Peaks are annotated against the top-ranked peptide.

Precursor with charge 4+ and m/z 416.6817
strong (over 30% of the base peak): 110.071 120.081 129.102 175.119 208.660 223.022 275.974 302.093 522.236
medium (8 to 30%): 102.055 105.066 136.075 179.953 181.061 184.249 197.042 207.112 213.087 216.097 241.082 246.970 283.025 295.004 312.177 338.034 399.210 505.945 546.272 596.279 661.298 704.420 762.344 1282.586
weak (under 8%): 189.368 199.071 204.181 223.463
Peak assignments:
- E immonium, 102.055
- H immonium, 110.071
- F immonium, 120.081
- y1, 175.119
- b2-NH3, 199.071
- b2, 216.097
- y2, 312.177
- y3, 399.210
- y9^2+, 522.236
- y4, 546.272
- y5, 661.298
- y6, 762.344
Likeliest peptide: SQEEFSGHTDFSHR (99%)
Modified residues: none
Formula: C70H98N22O26
Calculated mass: 1662.7023 Da
Error: -2.7 ppm
Intensity explained: 35%
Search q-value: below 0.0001
Neutral mass: 1662.698 Da
Order not shown by the fragments: S1-Q2, E3-F5, S6-H8

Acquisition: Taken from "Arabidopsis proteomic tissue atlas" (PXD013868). Organism of origin: Arabidopsis thaliana. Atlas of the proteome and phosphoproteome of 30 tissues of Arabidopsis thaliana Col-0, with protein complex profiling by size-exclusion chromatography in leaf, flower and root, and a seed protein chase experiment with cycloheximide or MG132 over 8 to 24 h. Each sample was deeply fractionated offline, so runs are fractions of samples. Conditions of this sample: strain: Columbia-0; genotype: wild type. The peptides come from proteins digested with trypsin. Which instrument and fragmentation? Q Exactive HF and HCD.